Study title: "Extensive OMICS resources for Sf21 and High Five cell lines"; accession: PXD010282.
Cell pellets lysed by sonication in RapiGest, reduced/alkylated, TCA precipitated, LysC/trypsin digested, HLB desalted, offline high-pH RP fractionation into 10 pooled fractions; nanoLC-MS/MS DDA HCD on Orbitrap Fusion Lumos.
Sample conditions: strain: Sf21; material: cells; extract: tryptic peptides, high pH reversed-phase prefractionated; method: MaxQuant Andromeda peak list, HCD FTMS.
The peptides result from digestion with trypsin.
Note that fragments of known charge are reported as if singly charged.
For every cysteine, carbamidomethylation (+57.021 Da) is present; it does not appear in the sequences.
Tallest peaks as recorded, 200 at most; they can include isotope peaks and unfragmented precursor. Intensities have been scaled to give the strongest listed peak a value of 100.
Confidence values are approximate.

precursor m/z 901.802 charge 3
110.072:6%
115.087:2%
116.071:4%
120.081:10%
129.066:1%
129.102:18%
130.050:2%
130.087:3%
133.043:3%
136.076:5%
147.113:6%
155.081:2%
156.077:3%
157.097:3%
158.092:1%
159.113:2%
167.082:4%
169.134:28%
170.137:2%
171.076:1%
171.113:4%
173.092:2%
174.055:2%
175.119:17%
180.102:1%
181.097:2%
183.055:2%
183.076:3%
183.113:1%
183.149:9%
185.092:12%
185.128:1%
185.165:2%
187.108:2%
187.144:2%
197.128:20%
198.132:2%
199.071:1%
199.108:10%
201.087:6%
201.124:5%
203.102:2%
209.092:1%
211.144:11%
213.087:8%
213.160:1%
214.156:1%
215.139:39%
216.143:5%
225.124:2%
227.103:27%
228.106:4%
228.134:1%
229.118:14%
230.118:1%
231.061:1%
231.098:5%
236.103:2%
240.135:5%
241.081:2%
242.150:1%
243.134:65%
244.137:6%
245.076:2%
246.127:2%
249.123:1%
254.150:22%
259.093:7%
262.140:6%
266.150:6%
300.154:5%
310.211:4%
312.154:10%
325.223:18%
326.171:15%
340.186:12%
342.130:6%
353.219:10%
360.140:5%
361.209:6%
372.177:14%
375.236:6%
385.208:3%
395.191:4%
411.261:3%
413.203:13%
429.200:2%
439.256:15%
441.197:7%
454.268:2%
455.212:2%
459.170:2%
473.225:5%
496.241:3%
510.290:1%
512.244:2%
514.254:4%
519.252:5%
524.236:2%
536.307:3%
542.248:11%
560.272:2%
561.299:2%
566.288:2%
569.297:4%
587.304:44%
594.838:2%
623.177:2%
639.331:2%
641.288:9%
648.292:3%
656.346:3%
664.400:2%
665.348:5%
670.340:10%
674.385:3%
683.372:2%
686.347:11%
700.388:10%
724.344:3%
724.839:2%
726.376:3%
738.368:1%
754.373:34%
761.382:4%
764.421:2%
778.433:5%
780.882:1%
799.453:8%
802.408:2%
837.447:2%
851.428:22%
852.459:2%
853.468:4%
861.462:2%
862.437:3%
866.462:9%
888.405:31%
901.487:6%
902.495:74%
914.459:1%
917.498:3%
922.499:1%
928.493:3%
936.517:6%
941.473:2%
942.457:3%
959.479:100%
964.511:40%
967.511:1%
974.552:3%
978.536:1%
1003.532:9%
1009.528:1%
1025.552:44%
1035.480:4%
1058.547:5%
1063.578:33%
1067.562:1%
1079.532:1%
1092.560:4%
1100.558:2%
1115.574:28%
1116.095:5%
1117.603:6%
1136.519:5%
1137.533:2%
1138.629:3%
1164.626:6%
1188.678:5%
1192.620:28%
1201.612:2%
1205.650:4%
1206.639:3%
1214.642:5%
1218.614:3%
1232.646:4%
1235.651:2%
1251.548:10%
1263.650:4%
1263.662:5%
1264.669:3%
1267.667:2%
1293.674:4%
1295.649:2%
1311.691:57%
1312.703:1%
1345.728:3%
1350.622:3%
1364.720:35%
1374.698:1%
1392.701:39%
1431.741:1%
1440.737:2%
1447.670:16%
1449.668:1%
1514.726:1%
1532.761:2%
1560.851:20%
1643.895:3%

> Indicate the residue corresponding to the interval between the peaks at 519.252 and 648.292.
The interval measures 129.040 and matches glutamate (E), residue mass 129.043.

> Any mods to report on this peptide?
None to report.

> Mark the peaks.
175.119 = y1 +R, 519.252 = y4 +QSE, 648.292 = y5 +E, 761.382 = y6 +L, 959.479 = y8 +PT, 1058.547 = y9 +V, 1115.574 = y10 +G, 1214.642 = y11 +V, 1311.691 = y12 +P, 656.346 = y12(2+), 1440.737 = y13 +E, 512.244 = b4, 641.288 = b5 +E, 754.373 = b6 +L, 851.428 = b7 +P, 964.511 = b8 +I, 1063.578 = b9 +V, 1192.620 = b10 +E, 1263.662 = b11 +A, 1392.701 = b12 +E, 158.092 = y1-17, 941.473 = y8-18, 942.457 = y8-17, 1293.674 = y12-18, 1374.698 = b12-18, 726.376 = a6, 936.517 = a8, 1164.626 = a10, 254.150 = int(PVG), 300.154 = int(VEA), 310.211 = int(PIV), 326.171 = int(EPV), 340.186 = int(ELP), 353.219 = int(PVGV), 372.177 = int(EEL), 411.261 = int(VPTL), 429.200 = int(VEAE), 439.256 = int(PIVE), 510.290 = int(PIVEA), 569.297 = int(PTLEQ), 639.331 = int(PIVEAE), 1264.669 = b11+i, 1312.703 = y12+i

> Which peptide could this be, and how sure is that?
1. REPEELPIVEAEPVGVPTLEQSER: 99%

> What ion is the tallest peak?
The ion observed at m/z 959.479 is y8. It represents the last 8 residues (PTLEQSER), charge 1+.

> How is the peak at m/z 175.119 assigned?
The identity of the m/z 175.119 peak is y1: the last residue (R), charge 1+.